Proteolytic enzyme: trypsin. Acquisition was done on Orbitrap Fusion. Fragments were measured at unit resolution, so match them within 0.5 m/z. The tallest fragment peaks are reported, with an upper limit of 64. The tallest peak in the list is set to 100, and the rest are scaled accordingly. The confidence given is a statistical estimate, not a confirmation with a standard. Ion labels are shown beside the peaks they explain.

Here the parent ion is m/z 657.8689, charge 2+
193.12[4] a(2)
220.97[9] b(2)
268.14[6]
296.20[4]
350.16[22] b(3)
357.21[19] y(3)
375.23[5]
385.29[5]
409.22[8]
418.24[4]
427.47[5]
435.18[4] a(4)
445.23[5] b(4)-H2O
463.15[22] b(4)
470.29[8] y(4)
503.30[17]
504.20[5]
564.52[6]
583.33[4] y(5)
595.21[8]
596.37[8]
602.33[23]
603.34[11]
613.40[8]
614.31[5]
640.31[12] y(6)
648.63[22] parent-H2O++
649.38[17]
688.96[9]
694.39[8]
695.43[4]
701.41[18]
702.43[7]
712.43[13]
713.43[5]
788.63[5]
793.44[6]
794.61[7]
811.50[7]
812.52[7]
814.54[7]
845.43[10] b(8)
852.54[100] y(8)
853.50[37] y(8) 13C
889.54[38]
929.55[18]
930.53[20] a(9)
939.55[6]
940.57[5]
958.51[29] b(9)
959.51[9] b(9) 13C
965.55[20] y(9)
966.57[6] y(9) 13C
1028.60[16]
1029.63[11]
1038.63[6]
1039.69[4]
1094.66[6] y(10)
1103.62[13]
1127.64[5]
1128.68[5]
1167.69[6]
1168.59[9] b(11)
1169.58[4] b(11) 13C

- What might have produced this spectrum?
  {"GYELPDGLLPLK": "99%"}

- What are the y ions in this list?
  y3, y4, y5, y6, y8, y9 and y10.

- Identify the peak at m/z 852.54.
  The ion at m/z 852.54 is y(8), corresponding to the last 8 residues (PDGLLPLK), charge 1+.